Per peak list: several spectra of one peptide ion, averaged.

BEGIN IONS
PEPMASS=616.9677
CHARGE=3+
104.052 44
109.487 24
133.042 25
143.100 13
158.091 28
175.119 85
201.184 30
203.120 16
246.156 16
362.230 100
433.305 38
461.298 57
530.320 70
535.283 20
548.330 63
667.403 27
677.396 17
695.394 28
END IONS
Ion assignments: 104.052 (imm. M), 133.042 (imm. C(cam)), 158.091 (y1-NH3), 175.119 (y1), 246.156 (y2), 362.230 (b1), 433.305 (a2), 461.298 (b2), 530.320 (b3-H2O), 535.283 (y5), 548.330 (b3), 667.403 (a4), 677.396 (b4-H2O), 695.394 (b4)
Best candidate: [+304.2054]-GVSFMVDNC[+57.0215]STTAR (0.99)
Chemical formula: C69[13C]7H125N22[15N]O26S2 | Bonds covered: 7 of 13 | Source protein: Ketol-acid reductoisomerase, chloroplastic (At3g58610, Q05758) | Position in protein: 503-516 | Organism: Arabidopsis thaliana

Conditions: Organism: Arabidopsis thaliana. MS/MS fragmentation: HCD.